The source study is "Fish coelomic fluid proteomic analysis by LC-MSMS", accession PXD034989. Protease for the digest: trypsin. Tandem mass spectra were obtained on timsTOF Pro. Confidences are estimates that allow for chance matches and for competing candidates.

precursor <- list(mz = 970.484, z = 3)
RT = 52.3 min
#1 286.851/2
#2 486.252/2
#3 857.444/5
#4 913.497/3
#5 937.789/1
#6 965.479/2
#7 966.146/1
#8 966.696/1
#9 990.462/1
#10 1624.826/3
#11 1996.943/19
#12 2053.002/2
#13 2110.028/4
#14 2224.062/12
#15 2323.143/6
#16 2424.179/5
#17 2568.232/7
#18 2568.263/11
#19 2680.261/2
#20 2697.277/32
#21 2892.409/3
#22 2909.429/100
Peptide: VIEGSTVNLPC(cam)DRPPSSKDPVHWYR, 90%
Mods: carbamidomethylation on C11
Explained intensity: 90%
Cleavages seen: 9 of 24
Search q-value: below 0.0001
Observed mass: 2908.430 Da
Residues the ladder does not order: V1-I2, G4-S5, P10-D12, R13-D19, P20-R25
Assignments: 857.444 [y6] | 1624.826 [y13] | 1996.943 [y16] | 2110.028 [y17] | 2224.062 [y18] | 2323.143 [y19] | 2424.179 [y20] | 2568.232 [y22] | 2697.277 [y23] | 486.252 [b5] | 913.497 [b9] | 2053.002 [b19] | 990.462 [y16-NH3 2+] | 2680.261 [y23-NH3] | 2909.429 [precursor]